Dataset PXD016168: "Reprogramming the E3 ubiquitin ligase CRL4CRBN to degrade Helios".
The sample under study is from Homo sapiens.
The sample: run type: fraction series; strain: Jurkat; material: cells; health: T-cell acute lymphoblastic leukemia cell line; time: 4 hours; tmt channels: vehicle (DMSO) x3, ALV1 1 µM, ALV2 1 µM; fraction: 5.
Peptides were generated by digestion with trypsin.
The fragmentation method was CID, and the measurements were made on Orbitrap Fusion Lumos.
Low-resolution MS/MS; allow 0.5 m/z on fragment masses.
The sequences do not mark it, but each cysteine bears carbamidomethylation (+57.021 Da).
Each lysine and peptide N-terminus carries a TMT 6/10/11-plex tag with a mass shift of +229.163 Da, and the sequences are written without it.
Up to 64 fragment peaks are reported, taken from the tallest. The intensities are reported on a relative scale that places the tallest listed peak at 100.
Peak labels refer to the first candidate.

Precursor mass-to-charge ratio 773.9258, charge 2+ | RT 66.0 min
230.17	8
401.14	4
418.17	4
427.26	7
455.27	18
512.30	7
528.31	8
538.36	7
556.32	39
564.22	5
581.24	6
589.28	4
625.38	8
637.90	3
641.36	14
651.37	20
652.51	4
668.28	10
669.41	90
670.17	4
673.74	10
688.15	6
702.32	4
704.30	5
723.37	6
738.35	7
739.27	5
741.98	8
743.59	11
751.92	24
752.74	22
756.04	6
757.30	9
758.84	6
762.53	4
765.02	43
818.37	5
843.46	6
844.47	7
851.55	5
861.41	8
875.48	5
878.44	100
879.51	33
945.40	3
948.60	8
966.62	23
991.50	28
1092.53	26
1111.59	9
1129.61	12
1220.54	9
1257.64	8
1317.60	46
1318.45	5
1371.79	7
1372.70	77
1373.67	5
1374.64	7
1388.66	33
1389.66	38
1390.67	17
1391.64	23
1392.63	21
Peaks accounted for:
y3-NH3	401.14
y3	418.17
a2	427.26
b2	455.27
a3	528.31
b3-H2O	538.36
b3	556.32
y4-NH3	564.22
y4	581.24
a4	641.36
b4-H2O	651.37
y5	668.28
b4	669.41
precursor-H2O(2+)	765.02
a6	851.55
y7-NH3	861.41
y7	878.44
b7-H2O	948.60
b7	966.62
y8	991.50
y9	1092.53
b8-H2O	1111.59
b8	1129.61
y10	1220.54
b9	1257.64
b10	1372.70
b10 isotope	1373.67
Candidates, best first:
1) PQTLPLSYQDR (confidence 0.99)
Modifications: only the fixed ones
Molecular formula: C66[13C]4H112N17[15N]O21
Calculated monoisotopic mass: 1545.8354 Da
Precursor mass error: +1.1 ppm
Bond coverage: 9 of 10
Source protein: Gamma-tubulin complex component 3 (TUBGCP3, Q96CW5)
Position in protein: 136-146
Measured neutral mass: 1545.837 Da